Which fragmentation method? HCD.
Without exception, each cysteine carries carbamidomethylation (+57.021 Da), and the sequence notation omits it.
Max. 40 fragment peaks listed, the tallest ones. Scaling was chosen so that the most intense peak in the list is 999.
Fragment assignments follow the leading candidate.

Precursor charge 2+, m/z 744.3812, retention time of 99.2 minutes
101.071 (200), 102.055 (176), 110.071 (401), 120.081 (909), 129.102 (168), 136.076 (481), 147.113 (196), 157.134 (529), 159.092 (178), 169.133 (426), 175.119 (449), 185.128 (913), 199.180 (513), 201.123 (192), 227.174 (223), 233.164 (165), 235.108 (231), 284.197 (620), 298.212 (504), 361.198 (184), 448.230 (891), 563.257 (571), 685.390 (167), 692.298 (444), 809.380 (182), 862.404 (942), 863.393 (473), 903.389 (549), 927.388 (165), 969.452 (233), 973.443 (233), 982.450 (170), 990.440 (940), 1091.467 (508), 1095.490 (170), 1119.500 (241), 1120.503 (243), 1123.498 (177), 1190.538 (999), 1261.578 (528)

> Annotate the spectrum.
1190.538 [y10], 862.404 [y7], 185.128 [b2], 448.230 [y3], 563.257 [y4], 157.134 [a2], 199.180 [internal LI-CO], 298.212 [b3], 175.119 [y1], 692.298 [y5], 1120.503 [y9 M+1], 1119.500 [y9], 973.443 [y8-NH3], 227.174 [internal LI], 101.071 [immonium Q], 361.198 [y2], 159.092 [immonium W], 102.055 [immonium E]

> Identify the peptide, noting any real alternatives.
ALIAEQGLEN(deam)SWR, probability 0.99